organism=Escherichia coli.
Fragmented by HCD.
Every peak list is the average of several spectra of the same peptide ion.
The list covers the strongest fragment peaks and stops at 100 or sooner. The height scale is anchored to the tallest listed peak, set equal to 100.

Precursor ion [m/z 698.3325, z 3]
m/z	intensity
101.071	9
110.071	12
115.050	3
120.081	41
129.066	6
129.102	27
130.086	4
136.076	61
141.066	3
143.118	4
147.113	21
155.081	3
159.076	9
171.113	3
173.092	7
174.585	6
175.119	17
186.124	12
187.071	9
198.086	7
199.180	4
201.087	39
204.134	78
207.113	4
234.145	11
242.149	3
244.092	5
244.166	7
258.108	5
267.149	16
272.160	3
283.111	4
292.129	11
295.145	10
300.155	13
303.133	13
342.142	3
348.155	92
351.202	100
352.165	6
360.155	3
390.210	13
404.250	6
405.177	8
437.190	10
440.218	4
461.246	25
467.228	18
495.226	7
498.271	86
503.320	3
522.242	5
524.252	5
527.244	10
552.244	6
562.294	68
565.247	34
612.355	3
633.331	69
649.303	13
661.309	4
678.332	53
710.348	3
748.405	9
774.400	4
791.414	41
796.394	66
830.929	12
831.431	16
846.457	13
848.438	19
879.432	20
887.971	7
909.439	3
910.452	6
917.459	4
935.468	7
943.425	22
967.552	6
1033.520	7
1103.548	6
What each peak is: 101.07 [Imm-Q] | 110.07 [Imm-H] | 115.05 [b(1)] | 136.08 [Imm-Y] | 143.12 [int(IG-CO)] | 155.08 [int(AT-H2O)] | 171.11 [int(IG)] | 173.09 [int(AT)] | 175.12 [y(1)] | 242.15 [int(QI)] | 303.13 [int(SSQ)] | 360.16 [int(GSSQ)] | 390.21 [y(3)] | 437.19 [b(4)] | 461.25 [y(4)] | 527.24 [y(9)-H2O 2+] | 562.29 [y(5)] | 565.25 [b(5)] | 633.33 [y(6)] | 649.30 [b(12) 2+] | 661.31 [b(6)-NH3] | 678.33 [b(6)] | 791.41 [b(7)] | 796.39 [y(7)] | 848.44 [b(8)] | 879.43 [y(8)-CH4SO] | 917.46 [b(9)-H2O] | 935.47 [b(9)] | 943.43 [y(8)]
Peptide: (carb)-AANHQIIGSSQM(ox)YATAQSR, confident, 99%
Modified residues: carbamylation on the N-terminus and oxidation on M12; Molecular formula: C85H137N29O31S; Cleavages seen: 14 of 18; Protein match: UPF0339 protein YegP (yegP, P76402); Location: 72-90; Protein's organism: Escherichia coli; Residues the ladder does not order: A2-H4, S10-Q11, Q17-S18